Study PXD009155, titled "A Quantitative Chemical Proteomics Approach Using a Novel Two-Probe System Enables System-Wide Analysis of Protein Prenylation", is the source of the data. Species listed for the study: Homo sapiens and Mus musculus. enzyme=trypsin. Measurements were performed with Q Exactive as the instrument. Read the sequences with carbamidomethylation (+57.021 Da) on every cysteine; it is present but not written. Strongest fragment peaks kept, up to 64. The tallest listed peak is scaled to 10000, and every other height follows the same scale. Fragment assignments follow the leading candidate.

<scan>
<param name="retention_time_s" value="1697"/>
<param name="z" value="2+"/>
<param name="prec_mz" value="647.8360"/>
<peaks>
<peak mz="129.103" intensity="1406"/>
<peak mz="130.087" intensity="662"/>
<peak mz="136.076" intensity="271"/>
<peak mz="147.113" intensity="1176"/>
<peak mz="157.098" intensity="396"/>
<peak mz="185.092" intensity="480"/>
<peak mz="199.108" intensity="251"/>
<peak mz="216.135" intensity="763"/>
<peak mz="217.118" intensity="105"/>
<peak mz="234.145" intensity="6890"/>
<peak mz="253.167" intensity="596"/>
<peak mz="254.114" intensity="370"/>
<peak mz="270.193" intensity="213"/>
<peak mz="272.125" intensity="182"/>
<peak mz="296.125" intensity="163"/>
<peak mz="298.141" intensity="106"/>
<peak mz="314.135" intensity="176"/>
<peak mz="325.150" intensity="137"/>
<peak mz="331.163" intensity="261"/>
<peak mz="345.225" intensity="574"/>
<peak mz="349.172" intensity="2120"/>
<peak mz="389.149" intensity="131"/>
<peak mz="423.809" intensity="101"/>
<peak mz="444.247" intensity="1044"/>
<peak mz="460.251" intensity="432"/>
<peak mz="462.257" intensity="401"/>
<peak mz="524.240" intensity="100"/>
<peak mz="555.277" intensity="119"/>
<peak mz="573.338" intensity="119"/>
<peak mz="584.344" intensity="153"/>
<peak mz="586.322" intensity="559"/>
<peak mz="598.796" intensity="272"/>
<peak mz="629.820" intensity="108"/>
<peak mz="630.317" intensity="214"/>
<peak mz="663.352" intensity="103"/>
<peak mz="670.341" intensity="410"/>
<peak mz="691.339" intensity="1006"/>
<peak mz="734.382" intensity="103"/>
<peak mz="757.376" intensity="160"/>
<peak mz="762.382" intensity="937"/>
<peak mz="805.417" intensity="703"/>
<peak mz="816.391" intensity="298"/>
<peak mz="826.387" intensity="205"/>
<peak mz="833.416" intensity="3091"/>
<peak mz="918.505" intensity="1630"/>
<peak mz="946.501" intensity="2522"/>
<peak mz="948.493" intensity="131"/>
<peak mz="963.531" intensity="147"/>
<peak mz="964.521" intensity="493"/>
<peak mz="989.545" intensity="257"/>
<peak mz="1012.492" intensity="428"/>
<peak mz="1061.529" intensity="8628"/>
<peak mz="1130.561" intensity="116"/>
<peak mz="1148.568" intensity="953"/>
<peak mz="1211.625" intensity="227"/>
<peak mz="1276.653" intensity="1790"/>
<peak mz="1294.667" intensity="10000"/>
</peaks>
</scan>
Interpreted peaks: 129.103 = y1-H2O; 130.087 = y1-NH3; 136.076 = immonium Y; 147.113 = y1; 216.135 = y2-H2O; 217.118 = y2-NH3; 234.145 = y2; 253.167 = b2-NH3; 254.114 = int EAA-H2O; 270.193 = b2; 272.125 = int EAA; 331.163 = y3-H2O; 349.172 = y3; 444.247 = y4-H2O; 462.257 = y4; 586.322 = y6-H2O; 663.352 = a5; 691.339 = b5; 734.382 = a6; 762.382 = b6; 805.417 = a7; 816.391 = b7-NH3; 833.416 = b7; 918.505 = a8; 946.501 = b8; 1061.529 = b9; 1148.568 = b10; 1294.667 = precursor
Hits: {"LREYEAALN[Deamidated]SK": "99%"}
Mods: deamidation on N9
Molecular formula: C56H91N15O20
Monoisotopic mass: 1293.6565 Da
Residues whose order the peaks leave open: L1-R2, E3-E5